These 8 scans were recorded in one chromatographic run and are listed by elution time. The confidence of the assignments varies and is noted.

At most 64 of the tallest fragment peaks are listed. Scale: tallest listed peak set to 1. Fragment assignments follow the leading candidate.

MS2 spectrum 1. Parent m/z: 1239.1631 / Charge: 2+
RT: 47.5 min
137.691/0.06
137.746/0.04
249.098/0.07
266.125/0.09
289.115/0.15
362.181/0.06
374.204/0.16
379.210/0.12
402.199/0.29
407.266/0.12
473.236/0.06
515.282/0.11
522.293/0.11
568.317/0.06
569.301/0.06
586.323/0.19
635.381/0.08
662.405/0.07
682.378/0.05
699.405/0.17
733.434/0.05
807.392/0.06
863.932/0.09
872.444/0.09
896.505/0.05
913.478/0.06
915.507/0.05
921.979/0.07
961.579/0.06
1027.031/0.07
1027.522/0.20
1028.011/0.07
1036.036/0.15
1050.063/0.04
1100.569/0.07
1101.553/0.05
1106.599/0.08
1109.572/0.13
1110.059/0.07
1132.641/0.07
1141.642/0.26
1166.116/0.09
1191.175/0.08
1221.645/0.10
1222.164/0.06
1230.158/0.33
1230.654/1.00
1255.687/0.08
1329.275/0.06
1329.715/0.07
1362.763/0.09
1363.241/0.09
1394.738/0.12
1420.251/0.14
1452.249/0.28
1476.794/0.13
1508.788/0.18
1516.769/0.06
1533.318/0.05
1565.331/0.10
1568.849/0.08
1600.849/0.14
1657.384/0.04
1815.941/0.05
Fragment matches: 407.27 y3 +FIK, 522.29 y4 +D, 635.38 y5 +I, 961.58 y8 +NLV, 1815.94 y16, 1050.06 y19++ +LGL, 1106.60 y20++ +L, 266.13 b2 +QH, 379.21 b3 +L, 662.41 b6 +LGL, 733.43 b7 +A, 896.51 b8 +Y, 1516.77 b14, 872.44 b16++ +NL, 921.98 b17++ +V, 1036.04 b19++ +ID, 1109.57 b20++ +F, 1166.12 b21++ +I, 249.10 b2-NH3, 362.18 b3-NH3, 807.39 b15-NH3++, 863.93 b16-NH3++, 913.48 b17-NH3++, 1027.03 b19-H2O++, 1027.52 b19-NH3++, 1100.57 b20-H2O++, 1230.16 p-H2O++, 1230.65 p-NH3++
Likeliest peptide: QHLLGLAYQGLNADNLVIDFIK + a sodium ion in place of a proton (+21.982 Da) (site open)
Confidence: 0.90
Protein: Methyl-coenzyme M reductase subunit beta (mcrB, Q6LWZ9)

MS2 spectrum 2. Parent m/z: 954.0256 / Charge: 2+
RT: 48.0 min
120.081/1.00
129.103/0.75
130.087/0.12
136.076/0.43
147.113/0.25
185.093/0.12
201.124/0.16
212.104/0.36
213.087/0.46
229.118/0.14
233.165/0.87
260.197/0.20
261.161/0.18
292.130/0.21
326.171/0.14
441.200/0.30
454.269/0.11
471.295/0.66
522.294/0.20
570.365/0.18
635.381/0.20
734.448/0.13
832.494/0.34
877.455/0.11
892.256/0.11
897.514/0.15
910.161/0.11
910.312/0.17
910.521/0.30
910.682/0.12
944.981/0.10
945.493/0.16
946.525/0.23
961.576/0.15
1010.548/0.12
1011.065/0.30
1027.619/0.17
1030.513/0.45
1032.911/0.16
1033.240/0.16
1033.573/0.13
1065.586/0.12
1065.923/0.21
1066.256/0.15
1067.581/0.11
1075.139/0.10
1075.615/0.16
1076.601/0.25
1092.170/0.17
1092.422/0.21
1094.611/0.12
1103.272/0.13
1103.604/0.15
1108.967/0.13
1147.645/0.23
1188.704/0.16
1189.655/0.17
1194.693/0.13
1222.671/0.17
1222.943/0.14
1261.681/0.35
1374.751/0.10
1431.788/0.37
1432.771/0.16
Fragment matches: 147.11 y1 +K, 260.20 y2 +I, 522.29 y4 +DF, 635.38 y5 +I, 734.45 y6 +V, 961.58 y8 +NL, 1076.60 y9 +D, 1147.65 y10 +A, 1261.68 y11 +N, 1431.79 y13 +GL, 129.10 y1-H2O, 130.09 y1-NH3, 120.08 immonium F, 136.08 immonium Y
Likeliest peptide: LAYQGLNADNLVIDFIK
Confidence: 0.99
Calculated mass: 1906.0200 Da
Bonds covered: 10 of 16
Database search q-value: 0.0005
Protein: Methyl-coenzyme M reductase subunit beta (mcrB, Q6LWZ9)
Cleavage: one end was not made by the enzyme
Stretches of unproven order: L1-Q4, G5-L6, N10-L11, D14-F15

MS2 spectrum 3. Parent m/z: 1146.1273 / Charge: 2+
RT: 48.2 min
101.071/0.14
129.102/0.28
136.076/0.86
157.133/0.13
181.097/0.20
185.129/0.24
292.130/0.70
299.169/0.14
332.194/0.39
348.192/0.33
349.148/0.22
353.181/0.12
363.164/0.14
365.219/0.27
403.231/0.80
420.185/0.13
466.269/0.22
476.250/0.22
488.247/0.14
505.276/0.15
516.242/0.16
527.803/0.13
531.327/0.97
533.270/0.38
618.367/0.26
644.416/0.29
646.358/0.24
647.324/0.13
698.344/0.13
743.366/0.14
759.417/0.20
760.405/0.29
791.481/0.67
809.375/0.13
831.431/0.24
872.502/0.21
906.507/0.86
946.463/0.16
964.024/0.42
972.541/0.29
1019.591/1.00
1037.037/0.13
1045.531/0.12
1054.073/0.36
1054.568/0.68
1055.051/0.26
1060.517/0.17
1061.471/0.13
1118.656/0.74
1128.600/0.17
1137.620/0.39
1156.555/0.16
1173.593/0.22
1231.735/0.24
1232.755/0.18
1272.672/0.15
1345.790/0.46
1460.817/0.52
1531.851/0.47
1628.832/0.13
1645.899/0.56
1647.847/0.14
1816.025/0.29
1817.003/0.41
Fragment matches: 332.19 y3 +NAK, 403.23 y4 +A, 531.33 y5 +K, 644.42 y6 +I, 791.48 y7 +F, 906.51 y8 +D, 1019.59 y9 +I, 1118.66 y10 +V, 1231.74 y11 +L, 1345.79 y12 +N, 1460.82 y13 +D, 1531.85 y14 +A, 1645.90 y15 +N, 1816.03 y17 +GL, 972.54 y18++ +Q, 1054.07 y19++ +Y, 185.13 b2 +LA, 348.19 b3 +Y, 476.25 b4 +Q, 533.27 b5 +G, 646.36 b6 +L, 760.41 b7 +N, 831.43 b8 +A, 946.46 b9 +D, 1060.52 b10 +N, 1173.59 b11 +L, 1272.67 b12 +V, 1647.85 b15 +IDF, 129.10 y1-H2O, 964.02 y18-NH3++, 516.24 b5-NH3, 743.37 b7-NH3, 1156.56 b11-NH3, 157.13 a2, 505.28 a5, 618.37 a6, 1137.62 p-NH3++, 292.13 int YQ, 101.07 immonium Q, 136.08 immonium Y, 1054.57 y19++ isotope
Likeliest peptide: LAYQGLNADNLVIDFIKANAK
Confidence: 0.99
Calculated mass: 2290.2321 Da
Bonds covered: 17 of 20
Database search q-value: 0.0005
Protein: Methyl-coenzyme M reductase subunit beta (mcrB, Q6LWZ9)
Cleavage: one end was not made by the enzyme
Stretches of unproven order: L1-A2, N19-K21

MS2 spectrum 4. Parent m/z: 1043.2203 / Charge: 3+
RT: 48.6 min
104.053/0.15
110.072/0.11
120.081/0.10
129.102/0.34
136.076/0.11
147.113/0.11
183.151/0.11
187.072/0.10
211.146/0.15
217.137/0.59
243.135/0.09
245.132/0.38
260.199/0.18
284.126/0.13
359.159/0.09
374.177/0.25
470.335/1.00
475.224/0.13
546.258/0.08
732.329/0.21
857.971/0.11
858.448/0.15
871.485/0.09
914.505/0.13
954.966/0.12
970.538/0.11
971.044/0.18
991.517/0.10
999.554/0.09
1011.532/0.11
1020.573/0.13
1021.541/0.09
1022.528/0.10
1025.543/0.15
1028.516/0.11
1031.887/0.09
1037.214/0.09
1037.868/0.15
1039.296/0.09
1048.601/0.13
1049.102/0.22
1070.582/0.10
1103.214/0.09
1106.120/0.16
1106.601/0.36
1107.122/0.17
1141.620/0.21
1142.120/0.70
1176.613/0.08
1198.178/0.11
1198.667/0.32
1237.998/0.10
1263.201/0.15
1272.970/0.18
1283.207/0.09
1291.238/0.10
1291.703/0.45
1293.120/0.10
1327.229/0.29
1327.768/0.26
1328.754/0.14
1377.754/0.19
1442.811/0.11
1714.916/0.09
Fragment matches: 147.11 y1 +K, 260.20 y2 +I, 470.34 y4 +PL, 1327.77 y12, 1442.81 y13 +N[Deamidated], 1714.92 y16 +NAS, 857.97 y16++, 914.51 y17++ +I, 971.04 y18++ +L, 1020.57 y19++ +V, 1049.10 y20++ +G, 1106.60 y21++ +D, 1142.12 y22++ +A, 1198.67 y23++ +I, 1263.20 y24++ +E, 1291.70 y25++ +G, 1327.23 y26++ +A, 1377.75 y27++ +T, 245.13 b2 +ML, 374.18 b3 +E, 475.22 b4 +T, 546.26 b5 +A, 732.33 b7 +GE, 129.10 y1-H2O, 1283.21 y25-NH3++, 217.14 a2, 1037.21 p-H2O+++, 183.15 int PL-CO, 187.07 int GE, 211.15 int PL, 243.14 int LE, 359.16 int ETAG, 104.05 immonium M, 120.08 immonium F
Likeliest peptide: MLETAGEIADGVLINASN[Deamidated]PKDFEAAVPLIK
Confidence: 0.70
Next best: MLETAGEIADGVLIN[Deamidated]ASNPKDFEAAVPLIK (0.15); anything else (0.15)
Protein: 5,10-methylenetetrahydromethanopterin reductase (mer, Q6M159)

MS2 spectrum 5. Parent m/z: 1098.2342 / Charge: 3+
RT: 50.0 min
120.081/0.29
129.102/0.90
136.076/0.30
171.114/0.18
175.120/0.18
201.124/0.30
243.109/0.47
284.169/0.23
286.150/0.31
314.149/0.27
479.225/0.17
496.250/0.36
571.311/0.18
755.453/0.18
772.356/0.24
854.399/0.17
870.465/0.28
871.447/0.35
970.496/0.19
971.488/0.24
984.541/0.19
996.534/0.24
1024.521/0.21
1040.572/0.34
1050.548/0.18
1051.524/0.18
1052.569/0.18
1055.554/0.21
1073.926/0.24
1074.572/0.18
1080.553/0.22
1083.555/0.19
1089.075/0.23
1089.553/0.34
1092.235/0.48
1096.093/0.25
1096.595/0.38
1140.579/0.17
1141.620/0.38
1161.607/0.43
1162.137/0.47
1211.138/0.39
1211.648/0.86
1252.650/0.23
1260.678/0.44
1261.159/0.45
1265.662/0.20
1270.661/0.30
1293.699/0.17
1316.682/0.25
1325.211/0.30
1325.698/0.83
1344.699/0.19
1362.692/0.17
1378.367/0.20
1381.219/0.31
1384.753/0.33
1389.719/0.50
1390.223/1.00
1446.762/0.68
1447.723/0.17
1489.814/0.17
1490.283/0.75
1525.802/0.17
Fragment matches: 284.17 y2 +HK, 755.45 y6, 870.47 y7 +D, 1040.57 y9 +GI, 1141.62 y10 +T, 571.31 y10++, 1270.66 y11 +E, 243.11 b3 +AGN, 314.15 b4 +A, 772.36 b8, 970.50 b10 +VV, 1211.14 b23++, 1447.72 b27++, 129.10 y1-H2O, 1252.65 y11-H2O, 496.25 b6-H2O, 854.40 b9-NH3, 286.15 a4, 136.08 immonium Y, 1211.65 b23++ isotope
Likeliest peptide: AGNASLEEVVMSLKSLYDIETGIDTEKLHK with an M+2 precursor
Confidence: 0.90
Calculated mass: 3289.6752 Da
Bonds covered: 11 of 29
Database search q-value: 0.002
Protein: Putative (R)-citramalate synthase CimA (cimA, Q6LYH3)
Stretches of unproven order: A1-N3, S5-E8, M11-I19, G22-I23, T25-K27, H29-K30

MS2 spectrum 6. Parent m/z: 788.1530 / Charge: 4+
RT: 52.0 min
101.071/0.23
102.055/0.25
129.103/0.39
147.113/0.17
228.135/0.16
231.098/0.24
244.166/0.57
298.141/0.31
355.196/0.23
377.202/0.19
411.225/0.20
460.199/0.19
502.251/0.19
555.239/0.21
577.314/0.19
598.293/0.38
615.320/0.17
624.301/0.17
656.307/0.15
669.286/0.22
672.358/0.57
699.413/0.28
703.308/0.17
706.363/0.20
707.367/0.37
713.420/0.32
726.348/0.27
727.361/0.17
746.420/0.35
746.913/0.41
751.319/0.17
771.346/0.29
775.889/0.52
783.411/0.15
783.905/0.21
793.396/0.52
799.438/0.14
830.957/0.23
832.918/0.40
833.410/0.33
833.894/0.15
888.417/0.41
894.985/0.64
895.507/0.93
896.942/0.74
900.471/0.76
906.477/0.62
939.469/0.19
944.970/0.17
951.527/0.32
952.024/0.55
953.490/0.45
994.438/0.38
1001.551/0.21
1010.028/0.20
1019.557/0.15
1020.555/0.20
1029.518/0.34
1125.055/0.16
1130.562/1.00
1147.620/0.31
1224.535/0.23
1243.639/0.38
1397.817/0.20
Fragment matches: 147.11 y1 +K, 244.17 y2 +P, 502.25 y4 +EE, 672.36 y6 +GL, 900.47 y8 +LD, 1029.52 y9 +E, 1130.56 y10 +T, 1243.64 y11 +L, 460.20 b4, 751.32 b7 +FGS, 994.44 b10 +SGV, 1224.54 b12 +TE, 726.35 b14++ +KV, 775.89 b15++ +V, 832.92 b16++ +N, 896.94 b17++ +Q, 598.29 b17+++, 953.49 b18++ +L, 1010.03 b19++ +L, 707.37 b20+++ +T, 1125.06 b21++ +E, 129.10 y1-H2O, 355.20 y3-H2O, 1147.62 y21-NH3++, 888.42 b17-NH3++, 944.97 b18-NH3++, 783.41 p-H2O++++, 231.10 int TE, 101.07 immonium Q, 102.06 immonium E
Likeliest peptide: RGMDFGSSGVTEKVVNQLLTELDGLEEPK with an M+1 precursor
Confidence: 0.99
Calculated mass: 3147.5758 Da
Bonds covered: 16 of 28
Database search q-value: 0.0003
Protein: CDC48 cell division cycle protein family member (MMP0176, Q6M0U2)
Stretches of unproven order: R1-D4, F5-S7, S8-V10, T11-E12, K13-V14, L22-D23, G24-L25

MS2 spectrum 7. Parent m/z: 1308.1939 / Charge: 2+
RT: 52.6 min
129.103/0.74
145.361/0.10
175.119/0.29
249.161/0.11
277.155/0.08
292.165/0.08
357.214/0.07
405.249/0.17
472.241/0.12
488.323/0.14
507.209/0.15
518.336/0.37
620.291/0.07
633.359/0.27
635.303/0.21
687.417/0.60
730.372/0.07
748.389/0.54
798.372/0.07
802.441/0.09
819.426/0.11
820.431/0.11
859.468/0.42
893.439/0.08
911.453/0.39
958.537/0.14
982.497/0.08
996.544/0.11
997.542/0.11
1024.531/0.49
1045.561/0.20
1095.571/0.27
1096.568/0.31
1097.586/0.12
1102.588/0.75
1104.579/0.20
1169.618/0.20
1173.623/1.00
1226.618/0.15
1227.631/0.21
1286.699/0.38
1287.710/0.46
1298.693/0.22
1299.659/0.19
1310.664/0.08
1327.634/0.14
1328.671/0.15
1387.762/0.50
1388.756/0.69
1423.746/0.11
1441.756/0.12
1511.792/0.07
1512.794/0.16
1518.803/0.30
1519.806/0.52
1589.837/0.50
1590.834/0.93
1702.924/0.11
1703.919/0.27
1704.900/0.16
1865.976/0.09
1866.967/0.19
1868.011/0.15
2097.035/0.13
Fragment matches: 175.12 y1 +R, 488.32 y4 +SLI, 687.42 y6 +AQ, 802.44 y7 +D, 859.47 y8 +G, 958.54 y9 +V, 1045.56 y10 +S, 1102.59 y11 +G, 1173.62 y12 +A, 1286.70 y13 +I, 1387.76 y14 +T, 1518.80 y15 +M, 1589.84 y16 +A, 1702.92 y17 +I, 1865.98 y18 +Y, 277.16 b2 +LY, 405.25 b3 +K, 518.34 b4 +I, 633.36 b5 +D, 748.39 b6 +D, 911.45 b7 +Y, 1024.53 b8 +I, 1095.57 b9 +A, 1226.62 b10 +M, 1511.79 b13 +TIA, 982.50 y19-NH3++, 1096.57 y21-NH3++, 730.37 b6-H2O, 893.44 b7-H2O, 819.43 b15-H2O++, 249.16 a2, 996.54 a8, 1298.69 p-NH3++, 292.17 int YK, 357.21 int KID, 472.24 int KIDD, 507.21 int IDDY, 997.54 a8 isotope, 1227.63 b10 isotope, 1287.71 y13 isotope, 1388.76 y14 isotope, 1512.79 b13 isotope, 1519.81 y15 isotope, 1590.83 y16 isotope, 1703.92 y17 isotope, 1866.97 y18 isotope
Likeliest peptide: LYKIDDYIAMTIAGSVGDAQSLIR with an M+2 precursor
Confidence: 0.99
Calculated mass: 2612.3520 Da
Bonds covered: 19 of 23
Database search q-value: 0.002
Protein: Proteasome subunit beta (psmB, Q6LZD4)
Stretches of unproven order: L1-Y2, A19-Q20, S21-I23

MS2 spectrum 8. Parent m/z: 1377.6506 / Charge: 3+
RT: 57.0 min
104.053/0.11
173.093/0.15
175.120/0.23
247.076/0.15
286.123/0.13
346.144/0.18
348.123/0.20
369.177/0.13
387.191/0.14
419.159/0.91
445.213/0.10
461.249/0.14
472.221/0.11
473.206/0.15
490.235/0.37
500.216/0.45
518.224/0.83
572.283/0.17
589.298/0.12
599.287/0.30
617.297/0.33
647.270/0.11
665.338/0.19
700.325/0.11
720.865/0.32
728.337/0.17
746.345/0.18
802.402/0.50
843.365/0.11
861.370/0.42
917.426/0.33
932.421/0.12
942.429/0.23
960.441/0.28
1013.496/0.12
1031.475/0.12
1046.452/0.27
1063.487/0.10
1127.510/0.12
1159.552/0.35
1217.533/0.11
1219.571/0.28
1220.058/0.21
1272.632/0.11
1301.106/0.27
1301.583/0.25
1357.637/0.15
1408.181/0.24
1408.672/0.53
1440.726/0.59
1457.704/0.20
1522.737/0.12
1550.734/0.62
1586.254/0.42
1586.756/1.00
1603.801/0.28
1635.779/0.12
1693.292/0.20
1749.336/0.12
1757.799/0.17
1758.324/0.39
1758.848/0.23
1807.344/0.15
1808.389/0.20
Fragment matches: 461.25 y4, 665.34 y6 +FG, 802.40 y7 +H, 917.43 y8 +D, 1046.45 y9 +E, 1159.55 y10 +L, 1272.63 y11 +L, 1440.73 y13 +PA, 720.87 y13++, 1603.80 y14 +Y, 1127.51 y19++, 1219.57 y21++ +AL, 1301.11 y22++ +Y, 1357.64 y23++ +L, 1408.18 y24++ +T, 1457.70 y25++ +V, 1550.73 y27++ +GE, 1586.25 y28++ +A, 1635.78 y29++ +V, 1693.29 y30++ +D, 1757.80 y31++ +E, 173.09 b2 +AT, 419.16 b4 +MD, 518.22 b5 +V, 617.30 b6 +V, 746.35 b7 +E, 861.37 b8 +D, 960.44 b9 +V, 1031.48 b10 +A, 1217.53 b12 +GE, 1807.34 b32++, 1586.76 y14-NH3, 1749.34 y31-NH3++, 286.12 b3-H2O, 500.22 b5-H2O, 599.29 b6-H2O, 728.34 b7-H2O, 843.37 b8-H2O, 942.43 b9-H2O, 490.24 a5, 247.08 int MD, 346.14 int MDV, 348.12 int TMD, 387.19 int GEVT, 445.21 int MDVV, 104.05 immonium M, 1408.67 y24++ isotope
Likeliest peptide: ATMDVVEDVAGEVTLYALEQYDDYPALLEDHFGGSQR[Methyl]
Confidence: 0.40
Next best: ATMDVVEDVAGEVTLYALEQYDDYPALLED[Methyl]HFGGSQR (0.05); anything else (0.55)

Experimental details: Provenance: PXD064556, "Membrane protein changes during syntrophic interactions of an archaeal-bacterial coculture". Species in the dataset: Nitratidesulfovibrio vulgaris str. Hildenborough and Methanococcus maripaludis S2. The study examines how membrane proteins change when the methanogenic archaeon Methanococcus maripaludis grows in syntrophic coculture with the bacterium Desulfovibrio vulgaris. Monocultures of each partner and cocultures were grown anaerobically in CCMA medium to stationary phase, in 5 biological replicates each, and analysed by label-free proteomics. Experimental condition: treatment: monoculture; material: whole cells; medium: CCMA medium, anaerobic, 37 °C; time: stationary phase. Peptides were generated by digestion with trypsin. Fragment spectra were generated by HCD and measured on Orbitrap Exploris 480.